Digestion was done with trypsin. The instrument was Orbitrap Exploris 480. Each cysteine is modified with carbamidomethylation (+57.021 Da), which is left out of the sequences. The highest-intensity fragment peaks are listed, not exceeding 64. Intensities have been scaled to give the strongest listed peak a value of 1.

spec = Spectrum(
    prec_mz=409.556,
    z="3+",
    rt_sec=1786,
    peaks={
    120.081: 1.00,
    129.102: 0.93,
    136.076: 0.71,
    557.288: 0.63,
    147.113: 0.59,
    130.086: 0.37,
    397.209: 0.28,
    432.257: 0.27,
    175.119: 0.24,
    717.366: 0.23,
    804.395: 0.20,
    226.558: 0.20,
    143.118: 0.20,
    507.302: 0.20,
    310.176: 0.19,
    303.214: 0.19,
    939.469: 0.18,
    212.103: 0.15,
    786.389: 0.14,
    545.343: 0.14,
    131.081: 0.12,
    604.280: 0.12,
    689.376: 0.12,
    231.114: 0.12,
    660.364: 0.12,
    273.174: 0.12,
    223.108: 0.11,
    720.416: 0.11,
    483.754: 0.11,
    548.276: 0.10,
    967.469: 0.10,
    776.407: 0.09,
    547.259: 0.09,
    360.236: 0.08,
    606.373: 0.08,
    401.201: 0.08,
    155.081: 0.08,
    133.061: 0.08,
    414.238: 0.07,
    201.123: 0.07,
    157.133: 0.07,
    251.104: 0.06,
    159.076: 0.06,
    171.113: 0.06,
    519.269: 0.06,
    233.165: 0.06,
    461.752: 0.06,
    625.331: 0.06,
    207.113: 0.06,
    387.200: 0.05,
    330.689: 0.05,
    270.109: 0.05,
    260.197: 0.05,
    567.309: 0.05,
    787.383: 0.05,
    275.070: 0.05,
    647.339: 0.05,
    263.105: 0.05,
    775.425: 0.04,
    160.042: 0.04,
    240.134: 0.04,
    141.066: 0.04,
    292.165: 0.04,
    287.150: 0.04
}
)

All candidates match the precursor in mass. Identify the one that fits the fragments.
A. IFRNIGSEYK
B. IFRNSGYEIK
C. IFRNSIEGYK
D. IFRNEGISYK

Answer D: IFRNEGISYK.

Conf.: 0.99
Peak assignments:
120.081 imm(F)
129.102 y1-H2O
136.076 imm(Y)
557.288 y9²⁺
147.113 y1
130.086 y1-NH3
397.209 y3
717.366 b6
143.118 internal-GI-CO
310.176 y2
689.376 a6
223.108 internal-SY-CO
483.754 y8²⁺
548.276 y9-H2O²⁺
547.259 internal-FRNE
201.123 internal-IS
251.104 internal-SY
171.113 internal-GI
233.165 a2
567.309 y5
292.165 y2-H2O